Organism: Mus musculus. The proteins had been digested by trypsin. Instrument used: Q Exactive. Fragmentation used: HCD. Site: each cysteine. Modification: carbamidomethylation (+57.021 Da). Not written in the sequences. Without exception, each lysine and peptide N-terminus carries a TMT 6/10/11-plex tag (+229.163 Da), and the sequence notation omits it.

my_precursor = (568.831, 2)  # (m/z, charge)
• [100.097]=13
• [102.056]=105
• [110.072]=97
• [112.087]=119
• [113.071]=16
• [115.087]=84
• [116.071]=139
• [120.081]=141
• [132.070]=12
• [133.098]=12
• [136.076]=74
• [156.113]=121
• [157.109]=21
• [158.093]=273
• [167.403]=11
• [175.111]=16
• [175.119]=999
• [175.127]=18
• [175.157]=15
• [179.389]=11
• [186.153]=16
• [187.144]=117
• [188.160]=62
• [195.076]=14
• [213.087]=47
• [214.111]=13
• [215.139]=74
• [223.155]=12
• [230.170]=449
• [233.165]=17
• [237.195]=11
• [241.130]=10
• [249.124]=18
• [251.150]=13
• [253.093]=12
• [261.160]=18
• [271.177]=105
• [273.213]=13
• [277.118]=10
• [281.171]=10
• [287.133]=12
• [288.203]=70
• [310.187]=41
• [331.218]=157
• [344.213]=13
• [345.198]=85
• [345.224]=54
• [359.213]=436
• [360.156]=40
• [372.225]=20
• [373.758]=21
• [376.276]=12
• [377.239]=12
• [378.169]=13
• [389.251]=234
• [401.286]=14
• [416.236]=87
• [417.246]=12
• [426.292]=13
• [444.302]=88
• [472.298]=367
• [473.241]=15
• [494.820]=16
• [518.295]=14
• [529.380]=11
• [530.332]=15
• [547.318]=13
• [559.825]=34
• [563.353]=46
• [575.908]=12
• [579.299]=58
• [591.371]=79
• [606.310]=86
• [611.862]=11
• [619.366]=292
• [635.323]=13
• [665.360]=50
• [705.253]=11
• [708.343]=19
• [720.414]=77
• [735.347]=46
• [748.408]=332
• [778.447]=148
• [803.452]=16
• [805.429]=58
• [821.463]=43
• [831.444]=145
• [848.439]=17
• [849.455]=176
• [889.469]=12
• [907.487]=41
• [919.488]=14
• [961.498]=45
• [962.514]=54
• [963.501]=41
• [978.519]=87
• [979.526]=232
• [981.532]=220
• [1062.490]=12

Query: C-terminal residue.
Arginine (R).

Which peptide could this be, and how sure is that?
1) EIFETLR, 99%

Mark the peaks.
102.06: imm. E
112.09: imm. R-NH3
120.08: imm. F
157.11: y1-H2O
158.09: y1-NH3
175.12: y1
187.14: internal-TL-CO
215.14: internal-TL
230.17: whole tag
233.17: internal-IF-CO
249.12: internal-FE-CO
261.16: internal-IF
271.18: y2-NH3
277.12: internal-FE
288.20: y2
331.22: a1
359.21: b1
360.16: internal-FET-H2O
372.23: y3-NH3
378.17: internal-FET
389.25: y3
444.30: a2
472.30: b2
518.30: y4
559.83: p-H2O^2
591.37: a3
619.37: b3
665.36: y5
720.41: a4
748.41: b4
778.45: y6
821.46: a5
831.44: b5-H2O
849.46: b5